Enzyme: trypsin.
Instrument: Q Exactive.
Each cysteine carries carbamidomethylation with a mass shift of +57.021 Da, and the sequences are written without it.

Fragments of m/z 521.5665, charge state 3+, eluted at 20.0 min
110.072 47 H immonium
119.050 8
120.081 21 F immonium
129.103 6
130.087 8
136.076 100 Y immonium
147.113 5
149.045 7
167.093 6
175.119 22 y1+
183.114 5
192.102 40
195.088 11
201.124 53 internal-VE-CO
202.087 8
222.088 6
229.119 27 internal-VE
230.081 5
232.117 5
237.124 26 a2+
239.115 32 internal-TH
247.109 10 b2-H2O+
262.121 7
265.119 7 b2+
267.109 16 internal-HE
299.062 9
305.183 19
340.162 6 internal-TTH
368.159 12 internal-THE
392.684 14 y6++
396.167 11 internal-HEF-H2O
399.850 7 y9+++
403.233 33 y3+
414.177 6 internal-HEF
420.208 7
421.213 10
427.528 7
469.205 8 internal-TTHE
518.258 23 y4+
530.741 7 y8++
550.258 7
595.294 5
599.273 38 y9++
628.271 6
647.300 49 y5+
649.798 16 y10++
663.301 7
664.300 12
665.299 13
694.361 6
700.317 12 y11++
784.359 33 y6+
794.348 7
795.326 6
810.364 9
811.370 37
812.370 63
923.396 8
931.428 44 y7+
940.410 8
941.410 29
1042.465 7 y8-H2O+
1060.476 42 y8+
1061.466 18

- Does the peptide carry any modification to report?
  No, none to report.

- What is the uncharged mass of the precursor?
  1561.678 Da. Working: subtract the proton mass 1.00728 from the m/z, then multiply by 3.

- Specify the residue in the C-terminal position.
  R, arginine.

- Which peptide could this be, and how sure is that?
  - YTTHEFHEDVER - near certain